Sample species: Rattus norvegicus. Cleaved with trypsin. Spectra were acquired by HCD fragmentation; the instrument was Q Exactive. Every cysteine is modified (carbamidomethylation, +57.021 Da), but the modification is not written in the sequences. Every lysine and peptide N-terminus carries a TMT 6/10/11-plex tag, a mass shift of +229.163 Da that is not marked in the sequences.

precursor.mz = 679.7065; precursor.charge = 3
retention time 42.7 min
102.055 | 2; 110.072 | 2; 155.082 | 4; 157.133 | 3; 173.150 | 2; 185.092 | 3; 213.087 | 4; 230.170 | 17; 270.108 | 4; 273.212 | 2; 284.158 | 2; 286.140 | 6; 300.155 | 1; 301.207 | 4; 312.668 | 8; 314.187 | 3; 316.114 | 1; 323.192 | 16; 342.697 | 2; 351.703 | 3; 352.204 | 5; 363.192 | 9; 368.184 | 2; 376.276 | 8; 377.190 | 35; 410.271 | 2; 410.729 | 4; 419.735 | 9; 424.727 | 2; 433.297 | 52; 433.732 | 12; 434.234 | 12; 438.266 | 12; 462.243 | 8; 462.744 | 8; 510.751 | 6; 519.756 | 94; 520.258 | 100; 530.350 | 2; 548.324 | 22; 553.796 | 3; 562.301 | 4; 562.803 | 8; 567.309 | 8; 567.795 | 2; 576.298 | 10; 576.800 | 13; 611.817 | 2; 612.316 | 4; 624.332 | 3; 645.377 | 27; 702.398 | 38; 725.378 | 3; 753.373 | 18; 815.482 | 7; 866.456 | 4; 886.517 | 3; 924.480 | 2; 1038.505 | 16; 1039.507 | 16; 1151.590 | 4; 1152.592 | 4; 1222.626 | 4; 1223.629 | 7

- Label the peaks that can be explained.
  m/z 376.28: y1
m/z 433.30: y2
m/z 548.32: y3
m/z 645.38: y4
m/z 323.19: y4²⁺
m/z 702.40: y5
m/z 351.70: y5²⁺
m/z 815.48: y6
m/z 886.52: y7
m/z 301.21: b1
m/z 438.27: b2
m/z 567.31: b3
m/z 284.16: b3²⁺
m/z 624.33: b4
m/z 312.67: b4²⁺
m/z 753.37: b5
m/z 377.19: b5²⁺
m/z 866.46: b6
m/z 433.73: b6²⁺
m/z 462.24: b7²⁺
m/z 1038.51: b8
m/z 519.76: b8²⁺
m/z 1151.59: b9
m/z 576.30: b9²⁺
m/z 1222.63: b10
m/z 611.82: b10²⁺
m/z 314.19: y4-H2O²⁺
m/z 342.70: y5-H2O²⁺
m/z 368.18: b5-H2O²⁺
m/z 424.73: b6-H2O²⁺
m/z 510.75: b8-H2O²⁺
m/z 273.21: a1
m/z 410.27: a2
m/z 725.38: a5
m/z 155.08: internal-GP
m/z 185.09: internal-PD-CO
m/z 213.09: internal-PD
m/z 270.11: internal-GPD
m/z 286.14: internal-IGD
m/z 300.16: internal-GEI
m/z 316.11: internal-EGE
m/z 102.06: immonium E
m/z 110.07: immonium H
m/z 230.17: whole tag
m/z 434.23: b6²⁺+i
m/z 462.74: b7²⁺+i
m/z 520.26: b8²⁺+i
m/z 576.80: b9²⁺+i
m/z 1039.51: b8+i
m/z 1152.59: b9+i

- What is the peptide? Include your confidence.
  - AHEGEIGDLALGPDGK - 99%

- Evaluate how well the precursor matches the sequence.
  The error is +1.6 ppm relative to the theoretical m/z of 679.7054.

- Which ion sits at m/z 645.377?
  Identity of m/z 645.377: y4 - the last 4 residues (PDGK), charge 1+.

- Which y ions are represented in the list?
  y1, y2, y3, y4, y5, y6 and y7.

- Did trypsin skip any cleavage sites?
  It has none.